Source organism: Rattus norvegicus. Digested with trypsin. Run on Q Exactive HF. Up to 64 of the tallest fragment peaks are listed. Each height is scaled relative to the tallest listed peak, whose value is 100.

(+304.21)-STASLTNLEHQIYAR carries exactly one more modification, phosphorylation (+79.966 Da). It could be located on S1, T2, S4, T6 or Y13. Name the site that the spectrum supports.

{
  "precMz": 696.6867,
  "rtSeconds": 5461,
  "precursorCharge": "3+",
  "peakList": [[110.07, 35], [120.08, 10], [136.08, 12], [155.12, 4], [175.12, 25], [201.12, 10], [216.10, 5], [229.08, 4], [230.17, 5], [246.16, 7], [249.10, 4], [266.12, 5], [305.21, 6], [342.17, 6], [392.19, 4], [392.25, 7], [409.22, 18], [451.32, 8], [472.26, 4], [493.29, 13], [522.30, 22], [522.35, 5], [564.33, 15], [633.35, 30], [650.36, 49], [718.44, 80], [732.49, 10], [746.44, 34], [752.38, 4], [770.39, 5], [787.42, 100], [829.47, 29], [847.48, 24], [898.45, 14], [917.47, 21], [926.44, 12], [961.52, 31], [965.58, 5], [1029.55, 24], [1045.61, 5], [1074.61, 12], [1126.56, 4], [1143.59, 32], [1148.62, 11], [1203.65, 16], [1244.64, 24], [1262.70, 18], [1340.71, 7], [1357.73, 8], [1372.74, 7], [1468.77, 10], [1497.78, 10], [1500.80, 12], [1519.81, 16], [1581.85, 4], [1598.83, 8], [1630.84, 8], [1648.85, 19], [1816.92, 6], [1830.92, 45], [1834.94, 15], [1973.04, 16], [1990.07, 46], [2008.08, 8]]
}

The location is S4: (+304.21)-STAS(+79.97)LTNLEHQIYAR. ion(s): b2 at 493.29 and b3 at 564.33 | fits: S4 | does not fit: T2. Fits S4, not T6: y10 at 1244.64 and y11 at 1357.73. b1 at 392.25, b2 at 493.29 and b3 at 564.33 can be explained by S4 but not by S1.

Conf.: very high, 99%
Fragment matches: y6 (787.42), y5 (650.36), imm. H (110.07), b5-H3PO4 (746.44), y9 (1143.59), b7-H3PO4 (961.52), b4-H3PO4 (633.35), y1 (175.12), b6-H3PO4 (847.48), y10 (1244.64), y8 (1029.55), y4 (522.30), y3 (409.22), b9-H3PO4 (1203.65), b3 (564.33), y7-H2O (898.45), b2 (493.29), b8-H3PO4 (1074.61), imm. Y (136.08), b11-H3PO4 (1468.77), y13-H3PO4 (1497.78), y11 (1357.73), y14-H3PO4 (1598.83), b10-H3PO4 (1340.71), b1 (392.25), y2 (246.16), cleaved tag (305.21), HQ internal (266.12), y6-NH3 (770.39), TN internal (216.10), y9-NH3 (1126.56), b12-H3PO4 (1581.85), y3-NH3 (392.19)